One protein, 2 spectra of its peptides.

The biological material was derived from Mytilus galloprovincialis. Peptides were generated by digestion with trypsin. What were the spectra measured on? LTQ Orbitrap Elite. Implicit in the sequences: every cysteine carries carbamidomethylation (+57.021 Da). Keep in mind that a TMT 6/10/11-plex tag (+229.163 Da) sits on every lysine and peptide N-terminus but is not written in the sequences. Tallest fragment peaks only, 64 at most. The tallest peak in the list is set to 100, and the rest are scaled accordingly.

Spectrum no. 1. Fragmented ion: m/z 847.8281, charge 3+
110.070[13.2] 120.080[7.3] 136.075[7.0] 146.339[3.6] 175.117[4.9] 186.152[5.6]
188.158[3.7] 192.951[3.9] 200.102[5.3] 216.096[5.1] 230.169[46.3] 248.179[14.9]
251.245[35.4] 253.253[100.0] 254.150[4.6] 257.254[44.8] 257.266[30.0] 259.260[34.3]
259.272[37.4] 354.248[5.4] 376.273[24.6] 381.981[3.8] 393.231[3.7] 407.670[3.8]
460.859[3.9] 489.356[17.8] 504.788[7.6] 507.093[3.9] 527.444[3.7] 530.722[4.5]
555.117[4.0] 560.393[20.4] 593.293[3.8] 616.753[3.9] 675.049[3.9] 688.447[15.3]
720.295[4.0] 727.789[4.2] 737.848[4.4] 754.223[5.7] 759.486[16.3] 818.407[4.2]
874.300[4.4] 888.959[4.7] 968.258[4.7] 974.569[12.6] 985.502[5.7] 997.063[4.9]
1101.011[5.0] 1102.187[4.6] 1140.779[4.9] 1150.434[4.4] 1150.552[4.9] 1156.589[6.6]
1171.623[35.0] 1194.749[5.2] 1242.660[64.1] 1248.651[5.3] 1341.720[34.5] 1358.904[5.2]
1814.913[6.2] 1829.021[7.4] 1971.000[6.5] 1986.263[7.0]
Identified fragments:
1242.660: b6
230.169: intact tag
1171.623: b5
1341.720: b7
376.273: y1
560.393: y3
489.356: y2
759.486: y5
688.447: y4
974.569: y7
504.788: b4++
136.075: immonium Y
393.231: b1
Possible identities:
#1 YKEEYAVLISQAQAIK 99%

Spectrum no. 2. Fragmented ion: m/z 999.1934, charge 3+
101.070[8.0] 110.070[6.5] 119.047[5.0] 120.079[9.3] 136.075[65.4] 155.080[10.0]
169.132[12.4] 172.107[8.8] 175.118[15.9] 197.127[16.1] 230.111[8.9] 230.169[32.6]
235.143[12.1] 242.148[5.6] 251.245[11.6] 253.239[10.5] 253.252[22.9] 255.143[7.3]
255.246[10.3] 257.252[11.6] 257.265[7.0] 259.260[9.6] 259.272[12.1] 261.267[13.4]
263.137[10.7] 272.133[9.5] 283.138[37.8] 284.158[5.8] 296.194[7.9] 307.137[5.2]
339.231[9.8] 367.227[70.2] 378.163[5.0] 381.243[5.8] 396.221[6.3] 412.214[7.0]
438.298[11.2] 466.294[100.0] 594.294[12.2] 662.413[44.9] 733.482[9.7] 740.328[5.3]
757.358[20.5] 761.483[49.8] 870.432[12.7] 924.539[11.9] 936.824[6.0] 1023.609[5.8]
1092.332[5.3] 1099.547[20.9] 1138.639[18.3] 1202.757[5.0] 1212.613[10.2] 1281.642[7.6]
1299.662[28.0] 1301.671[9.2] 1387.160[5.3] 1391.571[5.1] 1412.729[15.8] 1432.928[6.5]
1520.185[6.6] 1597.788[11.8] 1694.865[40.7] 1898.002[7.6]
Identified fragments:
466.294: b2
367.227: b1
136.075: immonium Y
761.483: b5
662.413: b4
1694.865: y15
283.138: int(PGQ)
230.169: intact tag
1299.662: y11
1099.547: y9
757.358: y6
1138.639: b8
197.127: int(VP)
175.118: y1
1412.729: y12
870.432: y7
169.132: int(VP-CO)
594.294: y5
235.143: int(VY-CO)
924.539: b6
438.298: a2
263.137: int(VY)
1212.613: y10
155.080: int(PG)
339.231: a1
733.482: a5
272.133: y2-NH3
120.079: immonium F
230.111: int(TQ)
101.070: immonium Q
296.194: int(VPV)
1281.642: y11-H2O
110.070: immonium H
396.221: int(PGQL)
381.243: b5++
1023.609: b7
242.148: int(QL)
740.328: y6-NH3
378.163: int(YVD)
Possible identities:
#1 HVPVVYVDYPGQLSLTQIYGTFNR 99%

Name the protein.
Dynein heavy chain 1, cytosolic (MGAL_10B028898, A0A8B6BRE7).